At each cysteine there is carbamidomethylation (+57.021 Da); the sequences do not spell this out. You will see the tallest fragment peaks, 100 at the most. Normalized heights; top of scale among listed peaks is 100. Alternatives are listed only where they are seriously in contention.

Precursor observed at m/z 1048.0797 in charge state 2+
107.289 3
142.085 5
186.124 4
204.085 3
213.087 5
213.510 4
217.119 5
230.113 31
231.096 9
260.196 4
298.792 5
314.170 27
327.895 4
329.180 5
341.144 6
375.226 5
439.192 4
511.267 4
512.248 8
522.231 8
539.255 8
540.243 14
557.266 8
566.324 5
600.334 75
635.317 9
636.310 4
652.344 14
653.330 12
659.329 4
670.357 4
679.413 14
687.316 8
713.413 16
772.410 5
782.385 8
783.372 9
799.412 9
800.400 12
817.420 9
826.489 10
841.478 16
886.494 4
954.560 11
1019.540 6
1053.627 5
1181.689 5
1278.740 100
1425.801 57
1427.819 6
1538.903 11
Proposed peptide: IGNGNTIFPGAVIGAIPQDLK
Est. probability: 0.99
Monoisotopic mass: 2094.1473 Da; Cleavages seen: 11 of 20; Order taken from the database: I1-T6, G10-A11, G14-A15, P17-Q18, L20-K21
Labelled peaks: y2 260.20, y3 375.23, y5 600.33, y6 713.41, y8 841.48, y9 954.56, y10 1053.63, y12 1181.69, y13 1278.74, y14 1425.80, y15 1538.90, b6 557.27, b7 670.36, b8 817.42, b5-NH3 439.19, b6-H2O 539.26, b6-NH3 540.24, b7-H2O 652.34, b7-NH3 653.33, b8-H2O 799.41, b8-NH3 800.40, internal NTI 329.18, internal PQD 341.14

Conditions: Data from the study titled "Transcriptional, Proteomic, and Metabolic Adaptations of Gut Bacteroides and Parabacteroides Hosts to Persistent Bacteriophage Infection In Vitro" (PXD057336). Proteins were proteolysed with trypsin. Instrument: Orbitrap Exploris 480, HCD.